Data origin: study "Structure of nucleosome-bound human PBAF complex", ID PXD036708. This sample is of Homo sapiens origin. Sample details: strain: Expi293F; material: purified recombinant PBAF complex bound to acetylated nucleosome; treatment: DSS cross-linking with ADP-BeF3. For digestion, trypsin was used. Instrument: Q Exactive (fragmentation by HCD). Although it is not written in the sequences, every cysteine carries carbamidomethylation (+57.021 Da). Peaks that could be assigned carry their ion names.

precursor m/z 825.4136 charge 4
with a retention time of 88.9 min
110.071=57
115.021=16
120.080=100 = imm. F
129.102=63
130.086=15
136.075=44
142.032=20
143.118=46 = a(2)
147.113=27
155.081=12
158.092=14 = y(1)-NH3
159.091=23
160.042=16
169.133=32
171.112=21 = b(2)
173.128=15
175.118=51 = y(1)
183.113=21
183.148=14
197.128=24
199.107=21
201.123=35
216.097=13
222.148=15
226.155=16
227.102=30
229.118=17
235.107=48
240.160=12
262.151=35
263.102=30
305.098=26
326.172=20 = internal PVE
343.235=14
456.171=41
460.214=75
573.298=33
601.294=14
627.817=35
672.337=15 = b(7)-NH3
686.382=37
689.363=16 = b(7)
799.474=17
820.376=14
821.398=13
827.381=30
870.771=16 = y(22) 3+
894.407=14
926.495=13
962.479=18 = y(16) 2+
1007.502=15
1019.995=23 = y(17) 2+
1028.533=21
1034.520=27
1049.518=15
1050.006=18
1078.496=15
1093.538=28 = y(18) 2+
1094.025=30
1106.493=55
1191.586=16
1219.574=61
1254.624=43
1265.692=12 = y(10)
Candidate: AVTNFGVPVEVFDSEEAEIFQKKLDETTR
How sure: fairly high
Alternative assignments: nothing close
Mods: none | Mass error: -4.6 ppm | Share of listed intensity explained: 22% | Cleavages seen: 7 of 28 | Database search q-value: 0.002 | From protein: Bromodomain-containing protein 7 (BRD7, Q9NPI1) | Organism: Homo sapiens | Measured neutral mass: 3297.625 Da | Order not shown by the fragments: A1-V2, T3-V7, P8-V11, S14-I19, F20-T28